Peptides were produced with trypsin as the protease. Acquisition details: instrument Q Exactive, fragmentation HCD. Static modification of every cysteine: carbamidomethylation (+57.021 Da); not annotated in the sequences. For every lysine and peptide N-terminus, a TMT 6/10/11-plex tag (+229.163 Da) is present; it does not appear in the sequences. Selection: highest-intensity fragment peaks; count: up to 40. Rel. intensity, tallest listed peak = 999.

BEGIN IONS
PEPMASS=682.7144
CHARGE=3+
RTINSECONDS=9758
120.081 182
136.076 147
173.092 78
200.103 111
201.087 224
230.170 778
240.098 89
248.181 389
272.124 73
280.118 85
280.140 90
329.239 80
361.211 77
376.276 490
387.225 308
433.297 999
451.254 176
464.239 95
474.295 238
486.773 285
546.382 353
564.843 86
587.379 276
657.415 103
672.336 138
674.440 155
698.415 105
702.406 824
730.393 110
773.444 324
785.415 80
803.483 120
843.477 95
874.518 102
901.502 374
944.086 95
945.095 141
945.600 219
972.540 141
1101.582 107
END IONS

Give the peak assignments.
m/z 173.09: int(AE-28)
m/z 200.10: int(AQ)
m/z 201.09: int(AE)
m/z 230.17: tag ion
m/z 272.12: int(AEA)
m/z 361.21: b1
m/z 376.28: y1
m/z 433.30: y2
m/z 474.30: b2
m/z 546.38: y3
m/z 587.38: b3
m/z 657.42: y4-17
m/z 674.44: y4
m/z 702.41: b4
m/z 773.44: b5
m/z 803.48: y5
m/z 874.52: y6
m/z 901.50: b6
m/z 972.54: b7
m/z 1101.58: b8

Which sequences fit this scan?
{"MLIDAQAEAAEQLGK": "99%"}

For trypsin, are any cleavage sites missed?
No missed cleavages.